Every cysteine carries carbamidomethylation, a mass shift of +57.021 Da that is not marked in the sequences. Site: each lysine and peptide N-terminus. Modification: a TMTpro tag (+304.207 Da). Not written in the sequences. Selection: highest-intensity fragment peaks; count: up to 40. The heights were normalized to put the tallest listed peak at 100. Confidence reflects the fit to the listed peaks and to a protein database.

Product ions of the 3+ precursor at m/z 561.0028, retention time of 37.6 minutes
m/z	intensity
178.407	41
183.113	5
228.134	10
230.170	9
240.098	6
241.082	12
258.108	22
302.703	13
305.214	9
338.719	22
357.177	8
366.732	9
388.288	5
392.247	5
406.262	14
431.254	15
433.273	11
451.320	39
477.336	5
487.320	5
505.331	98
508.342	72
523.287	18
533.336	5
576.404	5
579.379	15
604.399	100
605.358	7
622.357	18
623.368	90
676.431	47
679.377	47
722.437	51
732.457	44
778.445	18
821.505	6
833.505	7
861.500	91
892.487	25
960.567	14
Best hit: SMVGVNLPQK
Est. probability: 99%
PTMs: only the fixed ones
Formula: C62[13C]14H131N15[15N]4O20S
Theoretical neutral mass: 1679.9890 Da
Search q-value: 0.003
Protein match: Phosphoglycerate kinase 1 (PGK1, P00558)
Location: 175-184
Observed mass: 1679.987 Da
Termini: one end was not made by the enzyme
Marked peaks: 305.214 -> tag ion | 338.719 -> y3^2 | 392.247 -> b1 | 451.320 -> y1 | 523.287 -> b2 | 579.379 -> y2 | 622.357 -> b3 | 676.431 -> y3 | 679.377 -> b4 | 778.445 -> b5 | 892.487 -> b6

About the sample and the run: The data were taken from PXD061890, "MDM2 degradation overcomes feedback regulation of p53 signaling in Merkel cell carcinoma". The analysed material came from Homo sapiens. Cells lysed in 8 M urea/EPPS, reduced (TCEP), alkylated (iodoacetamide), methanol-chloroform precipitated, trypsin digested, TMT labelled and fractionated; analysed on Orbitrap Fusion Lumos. Cleavage enzyme: trypsin. Note that the data were acquired on Orbitrap Fusion Lumos with HCD fragmentation.